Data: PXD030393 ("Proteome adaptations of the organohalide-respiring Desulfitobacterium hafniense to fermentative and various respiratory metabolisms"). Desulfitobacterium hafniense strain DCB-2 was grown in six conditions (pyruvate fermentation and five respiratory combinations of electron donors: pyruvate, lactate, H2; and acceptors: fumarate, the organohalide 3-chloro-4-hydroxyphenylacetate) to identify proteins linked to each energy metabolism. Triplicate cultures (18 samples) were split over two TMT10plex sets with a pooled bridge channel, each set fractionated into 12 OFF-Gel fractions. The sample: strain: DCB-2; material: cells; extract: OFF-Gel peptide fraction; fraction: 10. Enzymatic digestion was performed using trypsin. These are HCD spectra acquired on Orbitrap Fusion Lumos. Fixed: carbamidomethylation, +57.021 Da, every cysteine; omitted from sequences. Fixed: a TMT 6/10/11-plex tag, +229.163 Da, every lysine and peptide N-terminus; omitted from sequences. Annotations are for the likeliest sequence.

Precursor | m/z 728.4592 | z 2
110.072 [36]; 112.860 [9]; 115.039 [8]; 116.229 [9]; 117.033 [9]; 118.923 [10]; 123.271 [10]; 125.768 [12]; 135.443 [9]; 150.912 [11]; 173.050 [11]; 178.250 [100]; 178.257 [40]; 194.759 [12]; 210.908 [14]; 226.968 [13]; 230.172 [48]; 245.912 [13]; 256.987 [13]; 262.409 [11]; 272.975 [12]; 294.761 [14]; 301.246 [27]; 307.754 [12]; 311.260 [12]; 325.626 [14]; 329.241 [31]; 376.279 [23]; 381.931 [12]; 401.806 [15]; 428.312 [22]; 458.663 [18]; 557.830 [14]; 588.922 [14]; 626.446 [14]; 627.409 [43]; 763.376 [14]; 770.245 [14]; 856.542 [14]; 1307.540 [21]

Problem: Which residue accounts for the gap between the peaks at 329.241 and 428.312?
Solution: Between the peaks lies a gap of 99.071, matching valine (V), for which the residue mass is 99.068.

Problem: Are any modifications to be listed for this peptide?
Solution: None.

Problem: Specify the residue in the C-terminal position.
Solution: That is lysine (K).

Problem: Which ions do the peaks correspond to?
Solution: 376.279 y1+ +K, 329.241 b1+ +V, 428.312 b2+ +V, 626.446 b4+ +VV, 856.542 b6+ +TE, 301.246 a1+, 110.072 Imm-H, 230.172 tag ion

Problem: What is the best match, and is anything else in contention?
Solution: VVVVTESHK
Confidence in the match: very strong

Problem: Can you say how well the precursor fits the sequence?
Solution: We calculate m/z 728.4504, so the error is +12.1 ppm.

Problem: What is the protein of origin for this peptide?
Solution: S-layer domain protein (Dhaf_0491, B8FU09), residues 521 to 529.